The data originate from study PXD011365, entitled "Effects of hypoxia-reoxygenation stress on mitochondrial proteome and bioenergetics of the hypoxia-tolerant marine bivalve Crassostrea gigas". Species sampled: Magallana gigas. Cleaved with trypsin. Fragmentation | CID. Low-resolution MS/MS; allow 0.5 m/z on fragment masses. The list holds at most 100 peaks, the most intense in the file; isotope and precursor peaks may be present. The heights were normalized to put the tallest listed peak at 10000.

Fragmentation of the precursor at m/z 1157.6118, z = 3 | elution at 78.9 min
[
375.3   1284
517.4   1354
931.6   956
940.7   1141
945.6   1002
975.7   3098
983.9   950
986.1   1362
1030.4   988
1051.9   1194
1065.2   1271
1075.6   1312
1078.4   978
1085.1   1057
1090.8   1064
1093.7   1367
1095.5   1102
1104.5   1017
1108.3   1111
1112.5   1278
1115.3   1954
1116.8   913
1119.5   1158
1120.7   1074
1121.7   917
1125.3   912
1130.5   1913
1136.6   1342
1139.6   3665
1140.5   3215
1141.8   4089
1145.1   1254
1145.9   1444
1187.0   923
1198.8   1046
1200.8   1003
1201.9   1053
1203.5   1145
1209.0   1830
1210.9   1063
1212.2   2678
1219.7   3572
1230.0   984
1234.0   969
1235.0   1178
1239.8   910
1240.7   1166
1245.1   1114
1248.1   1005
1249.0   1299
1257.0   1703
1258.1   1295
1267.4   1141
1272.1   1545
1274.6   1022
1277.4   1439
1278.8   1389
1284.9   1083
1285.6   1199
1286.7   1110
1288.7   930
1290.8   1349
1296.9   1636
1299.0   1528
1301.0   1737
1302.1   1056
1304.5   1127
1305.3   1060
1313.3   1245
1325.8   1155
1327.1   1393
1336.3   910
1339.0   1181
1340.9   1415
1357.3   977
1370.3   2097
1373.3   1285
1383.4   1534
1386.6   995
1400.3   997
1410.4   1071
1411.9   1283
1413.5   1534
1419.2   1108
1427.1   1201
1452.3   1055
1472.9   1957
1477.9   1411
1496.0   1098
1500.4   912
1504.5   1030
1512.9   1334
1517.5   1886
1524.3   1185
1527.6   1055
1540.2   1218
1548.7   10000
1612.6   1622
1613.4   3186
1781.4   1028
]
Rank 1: GMIWNTDLVETLELQNLMINALQTIVAAEAR (prob. 70%)
Precursor neutral mass: 3469.814 Da
Peaks accounted for: 1548.7 [b28++] | 1141.8 [b10-H2O] | 1613.4 [b29++] | 1257.0 [y12] | 1477.9 [b26++] | 517.4 [y5] | 1258.1 [y12 13C] | 375.3 [y3] | 1051.9 [b18++] | 940.7 [y9-H2O] | 1108.3 [b19++] | 1200.8 [b21++] | 931.6 [b8]